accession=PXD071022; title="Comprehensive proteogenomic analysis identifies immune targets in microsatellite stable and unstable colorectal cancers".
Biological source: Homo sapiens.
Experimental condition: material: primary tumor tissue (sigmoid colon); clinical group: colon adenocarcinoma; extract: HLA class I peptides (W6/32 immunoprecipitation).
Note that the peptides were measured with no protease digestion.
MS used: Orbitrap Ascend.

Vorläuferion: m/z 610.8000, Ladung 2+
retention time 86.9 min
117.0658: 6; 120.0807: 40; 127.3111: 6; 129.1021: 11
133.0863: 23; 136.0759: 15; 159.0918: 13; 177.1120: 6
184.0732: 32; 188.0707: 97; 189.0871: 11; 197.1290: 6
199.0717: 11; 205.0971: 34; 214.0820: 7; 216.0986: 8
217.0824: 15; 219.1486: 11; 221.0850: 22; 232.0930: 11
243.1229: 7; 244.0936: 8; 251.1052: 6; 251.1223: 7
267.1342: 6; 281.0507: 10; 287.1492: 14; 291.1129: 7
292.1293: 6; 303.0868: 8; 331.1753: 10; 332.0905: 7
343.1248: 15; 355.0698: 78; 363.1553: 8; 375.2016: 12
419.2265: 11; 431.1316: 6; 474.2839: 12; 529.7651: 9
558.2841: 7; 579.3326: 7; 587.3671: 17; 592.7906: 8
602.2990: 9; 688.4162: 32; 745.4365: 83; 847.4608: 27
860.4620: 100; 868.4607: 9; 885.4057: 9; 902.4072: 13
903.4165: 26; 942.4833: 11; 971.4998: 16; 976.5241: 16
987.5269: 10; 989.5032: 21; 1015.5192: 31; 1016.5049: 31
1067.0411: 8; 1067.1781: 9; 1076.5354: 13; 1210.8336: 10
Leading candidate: SGSEDGTLRLW
Probability: 0.99
Theoretical neutral mass: 1219.5833 Da; Precursor error: +1.7 ppm; Intensity explained: 43%; Bond coverage: 9 of 10; Order not fixed by the main ion series: S1-G2
Peak assignments:
- 205.0971: y1
- 474.2839: y3
- 587.3671: y4
- 688.4162: y5
- 745.4365: y6
- 860.4620: y7
- 989.5032: y8
- 1076.5354: y9
- 232.0930: b3
- 903.4165: b9
- 1016.5049: b10
- 971.4998: y8-H2O
- 529.7651: y9-H2O^2+
- 214.0820: b3-H2O
- 343.1248: b4-H2O
- 885.4057: b9-H2O
- 117.0658: a2
- 189.0871: int SE-CO
- 199.0717: int SE-H2O
- 217.0824: int SE
- 159.0918: immonium W